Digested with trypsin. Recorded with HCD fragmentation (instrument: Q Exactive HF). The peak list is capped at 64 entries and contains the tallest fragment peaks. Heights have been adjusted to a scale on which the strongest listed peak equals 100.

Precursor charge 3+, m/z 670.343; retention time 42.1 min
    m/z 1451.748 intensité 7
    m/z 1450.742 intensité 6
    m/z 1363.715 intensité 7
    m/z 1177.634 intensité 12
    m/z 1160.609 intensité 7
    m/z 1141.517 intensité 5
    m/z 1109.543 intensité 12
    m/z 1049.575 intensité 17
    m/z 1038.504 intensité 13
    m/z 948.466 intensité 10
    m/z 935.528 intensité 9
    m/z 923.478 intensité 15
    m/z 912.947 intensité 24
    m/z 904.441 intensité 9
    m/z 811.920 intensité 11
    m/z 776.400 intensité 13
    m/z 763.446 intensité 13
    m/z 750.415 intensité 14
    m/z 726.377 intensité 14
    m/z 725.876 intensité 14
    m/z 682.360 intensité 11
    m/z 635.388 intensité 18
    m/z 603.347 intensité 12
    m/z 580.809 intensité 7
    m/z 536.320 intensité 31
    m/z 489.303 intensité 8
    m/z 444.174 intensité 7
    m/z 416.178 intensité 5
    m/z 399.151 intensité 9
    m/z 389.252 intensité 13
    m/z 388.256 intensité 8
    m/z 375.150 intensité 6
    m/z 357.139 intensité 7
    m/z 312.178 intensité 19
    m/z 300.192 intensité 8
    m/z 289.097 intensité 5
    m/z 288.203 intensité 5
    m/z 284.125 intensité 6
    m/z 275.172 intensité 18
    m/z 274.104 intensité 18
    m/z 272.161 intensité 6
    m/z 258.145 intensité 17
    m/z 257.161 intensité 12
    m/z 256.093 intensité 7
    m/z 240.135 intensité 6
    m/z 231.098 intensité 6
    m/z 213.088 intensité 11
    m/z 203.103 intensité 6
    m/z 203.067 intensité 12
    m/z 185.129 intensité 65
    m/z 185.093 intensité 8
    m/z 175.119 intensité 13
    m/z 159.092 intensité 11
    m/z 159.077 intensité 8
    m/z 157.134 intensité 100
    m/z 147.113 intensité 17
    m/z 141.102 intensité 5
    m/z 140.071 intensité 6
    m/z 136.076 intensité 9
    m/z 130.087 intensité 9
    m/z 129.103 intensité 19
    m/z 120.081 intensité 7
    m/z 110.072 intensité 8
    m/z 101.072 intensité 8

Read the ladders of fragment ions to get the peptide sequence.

Precursor (3+) at m/z 670.343: neutral mass 2008.007 Da.

y ions in order from the C-terminus, measured from water plus a proton (19.018):
y1 147.113: +128.095 = K
y2 275.172: +128.059 = Q
y3 388.256: +113.084 = L/I
y4 489.303: +101.047 = T
y5 603.347: +114.044 = N
y6 750.415: +147.068 = F
y7 935.528: +185.113 = K(+57.02)
y8 1049.575: +114.047 = N
y9 1177.634: +128.059 = Q
y10 1363.715: +186.081 = W
y11 1450.742: +87.027 = S
Interval from the last y ion to the full peptide (MH+): 558.27 = a gap, left open

Series: b; read from: N-terminus; start: a proton (1.007):
b2 185.129: +184.122 = a gap that fits A + L/I (order open)
b3 272.161: +87.032 = S

Given the precursor mass, the b ion at 272.161 and the y ion at 1450.742 break bonds that are 287.12 apart: a gap that fits T + W (order open)

The steps fix (184.122 Da)S(287.12 Da)SWQNK(+57.02)FNTLQK, where a mass stands for residues that they leave open. L is written for L/I.

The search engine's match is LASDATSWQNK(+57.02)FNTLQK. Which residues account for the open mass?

LA accounts for the 184.122 gap (calc. 184.121).
DAT accounts for the 287.12 gap (calc. 287.112).
Total: 2008.001 Da calculated, 2008.007 Da from the precursor.

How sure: probable, 90%
Ion assignments:
  101.072 Q immonium
  120.081 F immonium
  129.103 y(1)-H2O+
  130.087 y(1)-NH3+
  147.113 y(1)+
  157.134 a(2)+
  159.077 AS internal
  159.092 W immonium
  185.129 b(2)+
  203.067 SD internal
  256.093 ASD-H2O internal
  257.161 y(2)-H2O+
  258.145 y(2)-NH3+
  272.161 b(3)+
  274.104 ASD internal
  275.172 y(2)+
  375.150 SDAT internal
  388.256 y(3)+
  489.303 y(4)+
  580.809 y(9)-NH3++
  603.347 y(5)+
  682.360 y(10)++
  725.876 y(11)++
  726.377 y(11)++ isotope
  750.415 y(6)+
  776.400 y(12)++
  811.920 y(13)++
  904.441 y(15)-NH3++
  912.947 y(15)++
  935.528 y(7)+
  948.466 y(16)++
  1049.575 y(8)+
  1160.609 y(9)-NH3+
  1177.634 y(9)+
  1363.715 y(10)+
  1450.742 y(11)+
  1451.748 y(11)+ isotope